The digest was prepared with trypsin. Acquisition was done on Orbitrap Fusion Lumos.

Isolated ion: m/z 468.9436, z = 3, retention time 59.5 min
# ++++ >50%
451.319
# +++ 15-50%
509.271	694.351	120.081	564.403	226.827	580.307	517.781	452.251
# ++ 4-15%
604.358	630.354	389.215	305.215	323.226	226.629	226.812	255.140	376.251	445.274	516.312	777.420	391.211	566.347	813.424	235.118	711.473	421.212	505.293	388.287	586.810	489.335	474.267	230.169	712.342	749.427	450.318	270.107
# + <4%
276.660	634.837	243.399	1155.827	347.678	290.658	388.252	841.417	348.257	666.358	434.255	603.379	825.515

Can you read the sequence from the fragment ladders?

For the precursor at m/z 468.9436 in charge state 3+, the neutral mass is 1403.809 Da.

y ions: C-terminus first, starting mass water plus a proton (19.018):
y1 451.319: +432.301 = K(+304.21)
y2 564.403: +113.084 = L/I
y3 711.473: +147.070 = F
y4 825.515: +114.042 = N
MH+ exceeds the last y ion by 579.30, corresponding to a gap that may be M(+15.99) + Q, after taking off the terminal +304.21 (this step gives no order)

b fragments, read from the N-terminus, starting with one proton (1.007):
b1 452.251: +451.244 = M(+15.99) with the terminal +304.21
b2 509.271: +57.020 = G
b3 580.307: +71.036 = A
b4 694.351: +114.044 = N
b5 841.417: +147.066 = F
Beyond the last b ion, up to the whole peptide (MH+, less water): 545.39 = a gap that may be K(+304.21) + L/I (this step gives no order)

Matched to [TMTpro]-M[Oxidation]GANFLK[TMTpro], 1403.809 Da calc. The ladders do not distinguish L from I.

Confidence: almost certain, 99%
Marked peaks:
120.081 → Imm-F
305.215 → whole tag
445.274 → b2-CH4SO+
451.319 → y1+
452.251 → b1+
509.271 → b2+
516.312 → b3-CH4SO+
564.403 → y2+
580.307 → b3+
630.354 → b4-CH4SO+
666.358 → a4+
694.351 → b4+
711.473 → y3+
777.420 → b5-CH4SO+
813.424 → a5+
825.515 → y4+
841.417 → b5+